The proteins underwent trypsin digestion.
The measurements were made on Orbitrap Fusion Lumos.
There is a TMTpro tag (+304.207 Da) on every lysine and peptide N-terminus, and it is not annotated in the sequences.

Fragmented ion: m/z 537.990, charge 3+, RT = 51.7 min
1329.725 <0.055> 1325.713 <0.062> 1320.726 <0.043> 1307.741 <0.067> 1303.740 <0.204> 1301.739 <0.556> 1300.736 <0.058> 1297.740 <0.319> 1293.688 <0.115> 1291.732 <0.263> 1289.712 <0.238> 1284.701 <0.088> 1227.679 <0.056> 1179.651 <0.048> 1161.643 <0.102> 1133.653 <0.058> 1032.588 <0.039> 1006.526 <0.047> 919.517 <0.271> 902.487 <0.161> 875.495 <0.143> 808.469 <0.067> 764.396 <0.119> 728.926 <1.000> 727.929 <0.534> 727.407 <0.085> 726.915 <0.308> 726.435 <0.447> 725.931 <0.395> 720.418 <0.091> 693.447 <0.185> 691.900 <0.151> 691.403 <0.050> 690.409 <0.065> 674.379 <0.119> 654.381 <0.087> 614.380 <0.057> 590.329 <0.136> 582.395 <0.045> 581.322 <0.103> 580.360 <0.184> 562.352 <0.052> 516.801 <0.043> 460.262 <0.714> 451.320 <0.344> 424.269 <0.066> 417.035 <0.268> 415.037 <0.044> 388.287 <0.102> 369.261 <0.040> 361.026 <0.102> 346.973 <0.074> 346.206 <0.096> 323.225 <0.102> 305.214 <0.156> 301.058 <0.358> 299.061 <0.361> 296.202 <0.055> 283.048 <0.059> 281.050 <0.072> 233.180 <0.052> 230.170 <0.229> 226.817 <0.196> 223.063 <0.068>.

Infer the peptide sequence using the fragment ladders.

With a charge of 3+, the precursor at m/z 537.990 amounts to 1610.948 Da as a neutral molecule.

y-ion ladder, read starting at the C-terminus, from H2O plus a proton (19.018):
y1 451.320: +432.302 = K(+304.21)
y2 580.360: +129.040 = E
y3 693.447: +113.087 = L/I
y4 808.469: +115.022 = D
What remains between the final y ion and the whole peptide (MH+)? 803.49 = residues left unassigned

b series, read from the N-terminus, starting from a proton (1.007):
b? 691.403: +690.396 = residues left unassigned
b? 919.517: +228.114 = a gap, perhaps D + L/I, or E + V
b? 1032.588: +113.071 = L/I
b? 1161.643: +129.055 = E
From the end of the b ladder to the whole peptide (MH+, less water): 432.30 = K(+304.21)

From b 691.403, y 808.469 and the neutral mass: 113.09 = L/I

These singly charged ions give only part of the sequence: [690.396]LDLEK. Leu and Ile weigh the same, so both are written L.

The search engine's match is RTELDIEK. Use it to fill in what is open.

The gap of 690.396 is (+304.21)-RTE, calculated 690.399.
The whole peptide comes to 1610.949 Da, against 1610.948 measured.

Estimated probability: 98%
Peak identities: 305.214 [intact tag] | 346.206 [b3++] | 451.320 [y1] | 460.262 [b5++] | 516.801 [b6++] | 562.352 [y2-H2O] | 580.360 [y2] | 581.322 [b7++] | 674.379 [b3-NH3] | 691.403 [b3] | 693.447 [y3] | 808.469 [y4] | 902.487 [b5-NH3] | 919.517 [b5] | 1032.588 [b6] | 1133.653 [a7] | 1161.643 [b7]